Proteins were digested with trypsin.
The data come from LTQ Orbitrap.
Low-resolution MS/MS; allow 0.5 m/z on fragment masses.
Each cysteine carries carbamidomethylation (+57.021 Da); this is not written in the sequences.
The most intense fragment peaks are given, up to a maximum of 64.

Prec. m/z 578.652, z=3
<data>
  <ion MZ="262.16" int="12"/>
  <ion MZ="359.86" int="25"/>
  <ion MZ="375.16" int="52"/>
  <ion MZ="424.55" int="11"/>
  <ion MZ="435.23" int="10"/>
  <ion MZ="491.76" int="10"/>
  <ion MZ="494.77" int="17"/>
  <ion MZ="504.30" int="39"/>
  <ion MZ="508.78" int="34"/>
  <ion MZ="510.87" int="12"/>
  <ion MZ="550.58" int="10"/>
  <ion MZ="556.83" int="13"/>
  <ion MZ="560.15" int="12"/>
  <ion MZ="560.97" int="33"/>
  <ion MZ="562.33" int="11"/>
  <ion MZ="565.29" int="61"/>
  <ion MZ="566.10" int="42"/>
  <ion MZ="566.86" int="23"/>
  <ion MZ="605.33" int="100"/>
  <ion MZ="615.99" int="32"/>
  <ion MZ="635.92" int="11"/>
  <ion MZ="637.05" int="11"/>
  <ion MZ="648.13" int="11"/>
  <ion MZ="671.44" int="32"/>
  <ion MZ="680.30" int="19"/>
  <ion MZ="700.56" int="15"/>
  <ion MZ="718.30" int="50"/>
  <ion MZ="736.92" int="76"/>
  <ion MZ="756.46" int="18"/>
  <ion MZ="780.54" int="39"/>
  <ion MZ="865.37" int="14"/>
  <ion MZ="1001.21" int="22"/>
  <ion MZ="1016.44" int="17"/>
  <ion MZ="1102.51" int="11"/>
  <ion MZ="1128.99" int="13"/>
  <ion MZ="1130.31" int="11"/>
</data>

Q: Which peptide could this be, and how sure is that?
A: KVENLGDLFITEISR (confident, 99%)

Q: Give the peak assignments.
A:
262.16 → y2
359.86 → y6^2
375.16 → y3
435.23 → b8^2
504.30 → y4
508.78 → b9^2
565.29 → b10^2
605.33 → y5
615.99 → b11^2
671.44 → b12-H2O^2
680.30 → b12^2 or y12-H2O^2
718.30 → y6
736.92 → b13^2
756.46 → b7
780.54 → b14^2
865.37 → y7
1016.44 → b9

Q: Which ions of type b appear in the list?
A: b7, b8, b9, b10, b11, b13 and b14.

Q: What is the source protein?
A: Anamorsin homolog 1 (Os04g0674400, Q7XQ97), residues 65 to 79; number of other genes with the same peptide: 2.

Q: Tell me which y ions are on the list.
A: y2, y3, y4, y5, y6 and y7.